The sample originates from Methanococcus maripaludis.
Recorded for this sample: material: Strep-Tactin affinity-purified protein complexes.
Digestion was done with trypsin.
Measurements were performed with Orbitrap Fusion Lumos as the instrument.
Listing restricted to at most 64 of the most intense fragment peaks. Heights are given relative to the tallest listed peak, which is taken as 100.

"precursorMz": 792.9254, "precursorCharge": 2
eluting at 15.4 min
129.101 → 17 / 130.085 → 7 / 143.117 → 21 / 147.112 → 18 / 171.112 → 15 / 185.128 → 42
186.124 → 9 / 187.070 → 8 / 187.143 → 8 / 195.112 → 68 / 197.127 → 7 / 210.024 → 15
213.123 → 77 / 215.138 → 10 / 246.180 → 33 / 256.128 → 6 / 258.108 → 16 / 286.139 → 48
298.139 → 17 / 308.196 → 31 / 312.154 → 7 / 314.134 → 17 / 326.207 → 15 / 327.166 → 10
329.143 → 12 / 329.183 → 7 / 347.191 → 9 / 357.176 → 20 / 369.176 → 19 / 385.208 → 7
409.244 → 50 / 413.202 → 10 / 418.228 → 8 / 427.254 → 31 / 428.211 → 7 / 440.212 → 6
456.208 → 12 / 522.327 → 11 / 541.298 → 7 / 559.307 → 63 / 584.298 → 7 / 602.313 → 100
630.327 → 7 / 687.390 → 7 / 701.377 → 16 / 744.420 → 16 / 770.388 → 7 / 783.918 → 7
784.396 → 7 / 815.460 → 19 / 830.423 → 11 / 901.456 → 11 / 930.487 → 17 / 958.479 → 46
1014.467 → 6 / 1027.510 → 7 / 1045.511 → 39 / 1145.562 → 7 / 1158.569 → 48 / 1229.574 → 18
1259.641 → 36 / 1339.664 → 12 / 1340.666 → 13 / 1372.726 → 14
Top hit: (+26)-VSITLDDAGKPTDVK (confidence 0.85); else anything else (confidence 0.15)
Precursor mass error: -2.8 ppm | Share of listed intensity explained: 57% | Order not fixed by the main ion series: V1-S2, G9-K10, P11-D13
Labelled peaks: {"y1 +K": 147.112, "y2 +V": 246.180, "y5 +PTD": 559.307, "y7 +GK": 744.420, "y8 +A": 815.460, "y9 +D": 930.487, "y10 +D": 1045.511, "y12 +TL": 1259.641, "y12++": 630.327, "y13 +I": 1372.726, "b2 +(+26)-VS": 213.123, "b3 +I": 326.207, "b4 +T": 427.254, "b7 +LDD": 770.388, "b13": 1339.664, "y1-H2O": 129.101, "y1-NH3": 130.085, "y5-H2O": 541.298, "y10-H2O": 1027.510, "b2-H2O": 195.112, "b3-H2O": 308.196, "b4-H2O": 409.244, "b5-H2O": 522.327, "a2": 185.128, "prec-H2O++": 783.918, "int. GK": 186.124, "int. DA": 187.070, "int. IT-CO": 187.143, "int. IT-H2O": 197.127, "int. IT": 215.138, "int. PTD": 314.134, "int. PTDV": 413.202, "b13 isotope": 1340.666}